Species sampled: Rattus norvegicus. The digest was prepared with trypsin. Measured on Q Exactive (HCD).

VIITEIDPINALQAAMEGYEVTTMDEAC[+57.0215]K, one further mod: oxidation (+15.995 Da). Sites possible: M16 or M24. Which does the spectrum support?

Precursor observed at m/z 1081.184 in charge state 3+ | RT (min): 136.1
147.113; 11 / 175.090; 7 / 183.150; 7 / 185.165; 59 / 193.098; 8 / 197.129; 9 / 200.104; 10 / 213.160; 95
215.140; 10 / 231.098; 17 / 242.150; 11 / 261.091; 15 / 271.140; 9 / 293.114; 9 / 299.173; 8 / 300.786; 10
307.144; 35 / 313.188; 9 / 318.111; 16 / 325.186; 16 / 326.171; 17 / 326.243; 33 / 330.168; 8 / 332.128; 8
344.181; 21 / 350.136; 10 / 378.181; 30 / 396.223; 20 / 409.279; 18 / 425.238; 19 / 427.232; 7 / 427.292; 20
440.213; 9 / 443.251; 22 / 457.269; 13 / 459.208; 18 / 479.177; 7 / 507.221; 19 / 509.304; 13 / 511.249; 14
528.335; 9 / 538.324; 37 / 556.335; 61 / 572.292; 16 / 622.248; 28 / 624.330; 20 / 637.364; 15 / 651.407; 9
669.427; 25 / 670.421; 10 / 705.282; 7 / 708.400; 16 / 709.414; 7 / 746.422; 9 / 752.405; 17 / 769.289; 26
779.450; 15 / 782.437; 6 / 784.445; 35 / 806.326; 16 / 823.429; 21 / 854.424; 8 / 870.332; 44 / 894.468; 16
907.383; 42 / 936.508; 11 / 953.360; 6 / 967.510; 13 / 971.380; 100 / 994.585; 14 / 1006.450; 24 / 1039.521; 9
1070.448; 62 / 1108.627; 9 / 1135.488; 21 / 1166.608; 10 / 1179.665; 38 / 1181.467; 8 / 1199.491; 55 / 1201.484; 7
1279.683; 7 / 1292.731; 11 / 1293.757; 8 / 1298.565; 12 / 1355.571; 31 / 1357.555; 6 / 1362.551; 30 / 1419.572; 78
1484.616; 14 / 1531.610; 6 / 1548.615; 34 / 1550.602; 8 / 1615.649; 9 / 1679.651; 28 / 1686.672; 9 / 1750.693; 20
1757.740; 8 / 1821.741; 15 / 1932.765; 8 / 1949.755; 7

The modification sits at M24, so the peptide is VIITEIDPINALQAAMEGYEVTTM[+15.9949]DEAC[+57.0215]K. What is seen for y8 at 971.380, y9 at 1070.448 and y12 at 1419.572 fits M24 and does not fit M16.

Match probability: 0.99
Fragment ions: y1 at 147.113, a2 at 185.165, internal IT-H2O at 197.129, internal QA at 200.104, b2 at 213.160, internal IT at 215.140, internal TE at 231.098, internal LQ at 242.150, internal ME at 261.091, internal QAA at 271.140, internal YE at 293.114, internal INA at 299.173, y2 at 307.144, internal ALQ at 313.188, internal MEG at 318.111, internal PIN at 325.186, internal IDP at 326.171, b3 at 326.243, internal EVT at 330.168, internal AME at 332.128, internal ITE at 344.181, internal EGY at 350.136, y3 at 378.181, internal PINA at 396.223, b4-H2O at 409.279, internal NALQ at 427.232, b4 at 427.292, internal DPIN at 440.213, internal IITE at 457.269, internal TEID at 459.208, internal EGYE at 479.177, y4 at 507.221, internal PINAL at 509.304, a5 at 528.335, b5-H2O at 538.324, b5 at 556.335, y5 at 622.248, internal PINALQ at 637.364, b6-H2O at 651.407, b6 at 669.427, y6-CH4SO at 705.282, y6 at 769.289, b7 at 784.445, y7 at 870.332, y8-CH4SO at 907.383, y8-H2O at 953.360, y8 at 971.380, b9 at 994.585, y9-CH4SO at 1006.450, y9 at 1070.448, b10 at 1108.627, y10-CH4SO at 1135.488, b11 at 1179.665, y10-H2O at 1181.467, y10 at 1199.491, b12 at 1292.731, y12-CH4SO at 1355.571, y11 at 1362.551, y12 at 1419.572, y13-CH4SO at 1484.616, y13-NH3 at 1531.610, y13 at 1548.615, y14 at 1679.651, y15 at 1750.693, y16-CH4SO at 1757.740, y16 at 1821.741, y17-NH3 at 1932.765